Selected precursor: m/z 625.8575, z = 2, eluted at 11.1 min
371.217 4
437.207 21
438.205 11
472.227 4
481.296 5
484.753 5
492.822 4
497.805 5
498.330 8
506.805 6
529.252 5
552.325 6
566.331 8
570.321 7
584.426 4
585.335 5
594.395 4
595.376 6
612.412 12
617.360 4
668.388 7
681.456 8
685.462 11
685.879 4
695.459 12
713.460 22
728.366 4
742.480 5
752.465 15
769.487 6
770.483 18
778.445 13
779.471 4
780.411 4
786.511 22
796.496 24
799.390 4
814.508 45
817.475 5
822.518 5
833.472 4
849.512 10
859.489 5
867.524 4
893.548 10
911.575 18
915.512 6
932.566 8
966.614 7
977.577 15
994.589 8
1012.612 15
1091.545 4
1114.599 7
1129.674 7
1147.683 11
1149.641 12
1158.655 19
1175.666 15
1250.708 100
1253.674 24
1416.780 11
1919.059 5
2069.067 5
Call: RTLKLTTPTYG
Est. probability: 90%
Other possibilities: TPGQAILPKATPG (confidence 5%)
The evidence is split between these peptides.
Modifications: none
Bond coverage: 6 of 10
Neutral mass: 1249.700 Da
Residues the ladder does not order: R1-L5
Ions assigned for the leading candidate: 437.21 y4; 497.81 b9-H2O^2; 506.81 b9^2; 594.40 b5-H2O; 595.38 b5-NH3; 612.41 b5; 685.46 a6; 695.46 b6-H2O; 713.46 b6; 786.51 a7; 796.50 b7-H2O; 814.51 b7; 893.55 b8-H2O; 911.58 b8; 994.59 b9-H2O; 1012.61 b9; 1158.66 b10-NH3; 1175.67 b10

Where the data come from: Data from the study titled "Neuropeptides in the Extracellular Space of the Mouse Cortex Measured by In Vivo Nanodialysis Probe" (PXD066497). Species of origin: Mus musculus. Enzyme: none (no digestion step). Spectrometer: timsTOF Pro.